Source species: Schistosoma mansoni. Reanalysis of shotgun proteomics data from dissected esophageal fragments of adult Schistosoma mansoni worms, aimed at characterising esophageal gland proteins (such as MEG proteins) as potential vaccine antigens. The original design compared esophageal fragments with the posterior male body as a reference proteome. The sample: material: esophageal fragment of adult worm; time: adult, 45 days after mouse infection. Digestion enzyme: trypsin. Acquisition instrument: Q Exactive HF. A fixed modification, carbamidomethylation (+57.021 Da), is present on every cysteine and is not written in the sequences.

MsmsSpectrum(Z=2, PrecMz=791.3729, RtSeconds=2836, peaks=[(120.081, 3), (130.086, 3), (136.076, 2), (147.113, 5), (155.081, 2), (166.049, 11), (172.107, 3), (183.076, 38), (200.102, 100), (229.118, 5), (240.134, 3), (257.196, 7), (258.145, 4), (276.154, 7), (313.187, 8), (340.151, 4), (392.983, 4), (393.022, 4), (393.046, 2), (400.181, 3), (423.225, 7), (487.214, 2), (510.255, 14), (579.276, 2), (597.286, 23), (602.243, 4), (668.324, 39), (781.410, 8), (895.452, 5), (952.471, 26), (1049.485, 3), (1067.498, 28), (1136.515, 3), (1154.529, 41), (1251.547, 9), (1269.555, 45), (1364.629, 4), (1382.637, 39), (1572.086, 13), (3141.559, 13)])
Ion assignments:
200.102: b_2
1269.555: y_12
1154.529: y_11
1382.637: y_13
668.324: y_6
183.076: b_2-17
1067.498: y_10
952.471: y_9
597.286: y_5
510.255: y_4
1251.547: y_12-18
313.187: b_3
781.410: y_7
423.225: y_3
276.154: y_2
895.452: y_8
147.113: y_1
229.118: internal ID
258.145: y_2-18
1364.629: y_13-18
1136.515: y_11-18
172.107: a_2
130.086: y_1-17
1049.485: y_10-18
120.081: imm F
400.181: internal N(deam)GNI
579.276: y_5-18
Interpretation: AQIDSN(deam)GNIASSFEK
Probability correct: 0.99
Other candidates: none found
Modified residues: deamidation on N6 | Mass error: -0.4 ppm | Share of listed intensity explained: 87% | Backbone bonds with an ion: 13 of 14 | Taxon: Schistosoma mansoni | Observed mass: 1580.731 Da | Stretches of unproven order: A1-Q2